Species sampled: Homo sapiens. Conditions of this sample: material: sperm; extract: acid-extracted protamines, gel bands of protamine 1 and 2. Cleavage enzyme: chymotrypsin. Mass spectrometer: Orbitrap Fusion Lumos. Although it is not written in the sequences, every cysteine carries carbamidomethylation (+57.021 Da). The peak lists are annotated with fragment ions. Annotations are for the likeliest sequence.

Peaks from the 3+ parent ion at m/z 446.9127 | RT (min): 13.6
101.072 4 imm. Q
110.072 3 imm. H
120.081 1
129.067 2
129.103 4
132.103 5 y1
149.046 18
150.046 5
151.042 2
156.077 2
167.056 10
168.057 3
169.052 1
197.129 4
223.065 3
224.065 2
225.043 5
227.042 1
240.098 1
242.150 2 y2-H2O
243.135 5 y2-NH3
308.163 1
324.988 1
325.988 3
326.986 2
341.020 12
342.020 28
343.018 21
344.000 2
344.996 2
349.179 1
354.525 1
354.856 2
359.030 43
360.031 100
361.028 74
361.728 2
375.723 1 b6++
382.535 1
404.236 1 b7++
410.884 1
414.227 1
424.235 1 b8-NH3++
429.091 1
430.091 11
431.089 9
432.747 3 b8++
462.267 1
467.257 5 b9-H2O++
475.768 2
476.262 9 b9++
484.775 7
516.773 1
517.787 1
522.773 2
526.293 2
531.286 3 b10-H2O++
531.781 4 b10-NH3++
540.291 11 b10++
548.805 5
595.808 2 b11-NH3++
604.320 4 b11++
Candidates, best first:
- KSQRHLGGSQQL (very likely, 90%)
Calculated monoisotopic mass: 1337.7164 Da
Intensity explained: 13%
Bonds covered: 6 of 11
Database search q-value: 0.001
Stretches of unproven order: K1-L6